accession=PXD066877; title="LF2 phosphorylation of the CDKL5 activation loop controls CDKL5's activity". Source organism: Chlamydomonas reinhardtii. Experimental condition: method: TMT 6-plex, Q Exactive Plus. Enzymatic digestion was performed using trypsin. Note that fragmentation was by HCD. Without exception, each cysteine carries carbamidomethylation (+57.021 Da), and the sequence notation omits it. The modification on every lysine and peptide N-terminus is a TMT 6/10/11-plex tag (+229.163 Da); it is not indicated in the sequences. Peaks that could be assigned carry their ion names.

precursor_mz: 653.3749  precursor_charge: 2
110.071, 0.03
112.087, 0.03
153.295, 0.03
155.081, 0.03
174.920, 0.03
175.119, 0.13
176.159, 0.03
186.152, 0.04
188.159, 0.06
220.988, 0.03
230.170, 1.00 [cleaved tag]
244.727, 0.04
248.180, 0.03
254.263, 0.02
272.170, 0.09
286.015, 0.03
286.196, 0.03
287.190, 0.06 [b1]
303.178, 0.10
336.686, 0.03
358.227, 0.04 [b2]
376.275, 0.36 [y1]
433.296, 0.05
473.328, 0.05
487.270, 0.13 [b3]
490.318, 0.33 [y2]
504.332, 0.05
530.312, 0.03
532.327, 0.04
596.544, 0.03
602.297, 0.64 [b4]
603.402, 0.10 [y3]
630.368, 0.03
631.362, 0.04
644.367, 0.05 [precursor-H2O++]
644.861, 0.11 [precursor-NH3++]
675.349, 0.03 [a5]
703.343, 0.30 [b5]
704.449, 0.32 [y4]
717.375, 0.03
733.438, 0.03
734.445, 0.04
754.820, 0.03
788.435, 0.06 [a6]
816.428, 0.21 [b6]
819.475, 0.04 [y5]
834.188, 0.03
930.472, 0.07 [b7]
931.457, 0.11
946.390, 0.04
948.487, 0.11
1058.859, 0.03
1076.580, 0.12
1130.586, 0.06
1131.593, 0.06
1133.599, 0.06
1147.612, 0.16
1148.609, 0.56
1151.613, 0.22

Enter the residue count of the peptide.
The peptide has 8 residues.

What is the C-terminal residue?
K, that is, lysine.

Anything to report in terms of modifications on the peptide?
Negative.

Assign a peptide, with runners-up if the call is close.
GAEDTINK
Match confidence: 99%

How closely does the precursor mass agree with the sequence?
The calculated m/z is 653.3744, so the error is +0.8 ppm.

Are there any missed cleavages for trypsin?
It has none.